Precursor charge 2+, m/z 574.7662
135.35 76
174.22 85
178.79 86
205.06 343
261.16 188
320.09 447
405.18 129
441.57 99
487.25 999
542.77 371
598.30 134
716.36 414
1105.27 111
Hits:
* M[+15.9949]GDITQPENK	confident, 99%
PTMs: oxidation on M1 | Molecular formula: C46H77N13O19S | Monoisotopic mass: 1147.5179 Da | Precursor error: -0.1 ppm | Matched intensity: 79% | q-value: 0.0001 | Precursor neutral mass: 1147.518 Da
Marked peaks: [(205.06, "b2"), (261.16, "y2"), (320.09, "b3"), (487.25, "y4"), (542.77, "parent-CH4SO++"), (716.36, "y6")]

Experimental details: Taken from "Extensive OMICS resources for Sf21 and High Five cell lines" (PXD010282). The study covers Spodoptera frugiperda and Trichoplusia ni. Experimental condition: strain: High Five; material: cells; extract: tryptic peptides, high pH reversed-phase prefractionated; method: MaxQuant Andromeda peak list, HCD FTMS. Proteolysis: trypsin. Peaks come from MaxQuant's processed lists, in which most multiply charged fragments are given as 1+.